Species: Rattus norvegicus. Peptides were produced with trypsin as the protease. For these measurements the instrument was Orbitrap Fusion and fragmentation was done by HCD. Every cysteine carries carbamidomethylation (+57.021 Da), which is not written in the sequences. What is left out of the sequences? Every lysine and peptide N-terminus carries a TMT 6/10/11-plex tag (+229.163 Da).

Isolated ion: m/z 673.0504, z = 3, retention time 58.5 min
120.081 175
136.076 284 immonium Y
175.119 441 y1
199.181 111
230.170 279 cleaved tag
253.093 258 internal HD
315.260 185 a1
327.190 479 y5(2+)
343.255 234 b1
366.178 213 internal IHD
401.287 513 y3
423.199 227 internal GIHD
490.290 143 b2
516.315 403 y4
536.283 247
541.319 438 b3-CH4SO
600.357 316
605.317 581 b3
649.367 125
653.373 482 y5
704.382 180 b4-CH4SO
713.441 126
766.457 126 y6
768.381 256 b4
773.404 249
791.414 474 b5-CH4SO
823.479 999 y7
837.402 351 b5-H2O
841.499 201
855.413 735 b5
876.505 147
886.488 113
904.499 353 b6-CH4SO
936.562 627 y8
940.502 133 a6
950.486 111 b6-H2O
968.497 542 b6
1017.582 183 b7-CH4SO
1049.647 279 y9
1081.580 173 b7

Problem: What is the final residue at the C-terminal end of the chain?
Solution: That is arginine (R).

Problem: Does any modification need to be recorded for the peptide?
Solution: Yes. What should be reported: oxidation on M2.

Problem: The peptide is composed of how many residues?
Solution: 15 residues long.

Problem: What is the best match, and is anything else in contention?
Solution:
- IM[Oxidation]DYSLLLGIHDIIR (0.99)

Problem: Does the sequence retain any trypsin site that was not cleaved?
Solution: None present.

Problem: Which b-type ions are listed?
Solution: b1, b2, b3, b4, b5, b6 and b7.

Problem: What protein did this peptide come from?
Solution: Phosphatidylinositol 5-phosphate 4-kinase type-2 gamma (Pip4k2c, O88370), residues 278 to 292.

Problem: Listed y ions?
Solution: y1, y3, y4, y5, y6, y7, y8 and y9.